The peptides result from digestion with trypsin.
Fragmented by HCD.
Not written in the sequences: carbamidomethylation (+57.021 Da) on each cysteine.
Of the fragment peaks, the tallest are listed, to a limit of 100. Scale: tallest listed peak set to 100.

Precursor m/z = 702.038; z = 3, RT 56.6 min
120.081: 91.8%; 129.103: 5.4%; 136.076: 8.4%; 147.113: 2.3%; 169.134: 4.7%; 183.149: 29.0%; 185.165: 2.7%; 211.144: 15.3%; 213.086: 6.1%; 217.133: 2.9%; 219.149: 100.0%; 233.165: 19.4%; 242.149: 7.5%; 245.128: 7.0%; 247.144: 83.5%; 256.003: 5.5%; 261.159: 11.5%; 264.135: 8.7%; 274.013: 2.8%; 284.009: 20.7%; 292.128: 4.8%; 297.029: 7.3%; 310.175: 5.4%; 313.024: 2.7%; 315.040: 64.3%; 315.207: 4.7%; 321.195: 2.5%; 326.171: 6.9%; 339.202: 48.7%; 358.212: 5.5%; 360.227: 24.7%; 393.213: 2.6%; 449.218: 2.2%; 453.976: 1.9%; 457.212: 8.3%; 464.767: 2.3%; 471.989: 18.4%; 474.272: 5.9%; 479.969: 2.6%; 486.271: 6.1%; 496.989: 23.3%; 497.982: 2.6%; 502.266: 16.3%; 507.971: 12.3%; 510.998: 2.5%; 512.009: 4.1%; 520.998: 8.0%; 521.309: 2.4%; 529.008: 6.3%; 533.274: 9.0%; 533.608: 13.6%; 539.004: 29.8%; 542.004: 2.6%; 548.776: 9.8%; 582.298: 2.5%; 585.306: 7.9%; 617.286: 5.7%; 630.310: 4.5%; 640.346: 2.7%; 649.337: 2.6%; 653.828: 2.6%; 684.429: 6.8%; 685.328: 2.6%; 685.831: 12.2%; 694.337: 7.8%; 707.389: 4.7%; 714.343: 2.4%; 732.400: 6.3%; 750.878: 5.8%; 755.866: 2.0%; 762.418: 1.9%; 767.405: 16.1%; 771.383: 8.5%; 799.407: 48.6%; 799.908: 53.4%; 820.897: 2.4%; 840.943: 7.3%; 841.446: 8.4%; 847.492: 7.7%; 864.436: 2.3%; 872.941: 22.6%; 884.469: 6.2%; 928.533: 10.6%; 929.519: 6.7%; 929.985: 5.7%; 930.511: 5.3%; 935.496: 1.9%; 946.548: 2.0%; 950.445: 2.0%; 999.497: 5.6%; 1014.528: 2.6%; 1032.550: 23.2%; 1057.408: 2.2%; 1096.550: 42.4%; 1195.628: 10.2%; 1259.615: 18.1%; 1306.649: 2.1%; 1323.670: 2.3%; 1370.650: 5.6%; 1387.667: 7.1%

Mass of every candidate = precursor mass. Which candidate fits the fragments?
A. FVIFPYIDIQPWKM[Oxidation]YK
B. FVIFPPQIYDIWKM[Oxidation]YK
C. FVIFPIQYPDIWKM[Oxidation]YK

The answer is FVIFPIQYPDIWKM[Oxidation]YK, option C. b and y ions matched to peaks: 11 for A, 12 for B and 18 for C.

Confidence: 99%
Annotated peaks:
- 147.113: y1
- 310.175: y2
- 457.212: y3
- 585.306: y4
- 771.383: y5
- 884.469: y6
- 999.497: y7
- 1096.550: y8
- 548.776: y8++
- 1259.615: y9
- 630.310: y9++
- 1387.667: y10
- 694.337: y10++
- 750.878: y11++
- 799.407: y12++
- 872.941: y13++
- 582.298: y13+++
- 247.144: b2
- 360.227: b3
- 129.103: y1-H2O
- 393.213: y3-CH4SO
- 521.309: y4-CH4SO
- 707.389: y5-CH4SO
- 935.496: y7-CH4SO
- 1032.550: y8-CH4SO
- 1323.670: y10-CH4SO
- 1370.650: y10-NH3
- 685.328: y10-H2O++
- 685.831: y10-NH3++
- 767.405: y12-CH4SO++
- 840.943: y13-CH4SO++
- 219.149: a2
- 183.149: int. PI-CO
- 211.144: int. PI
- 213.086: int. PD
- 217.133: int. FP-CO
- 233.165: int. IF-CO
- 242.149: int. IQ
- 245.128: int. FP
- 261.159: int. IF
- 264.135: int. QY-CO
- 292.128: int. QY
- 326.171: int. PDI
- 339.202: int. PIQ
- 358.212: int. IFP
- 486.271: int. FPIQ
- 502.266: int. PIQY
- 640.346: int. PDIWK
- 714.343: int. PIQYPD
- 120.081: immonium F
- 136.076: immonium Y
- 799.908: y12++ M+1
- 841.446: y13-CH4SO++ M+1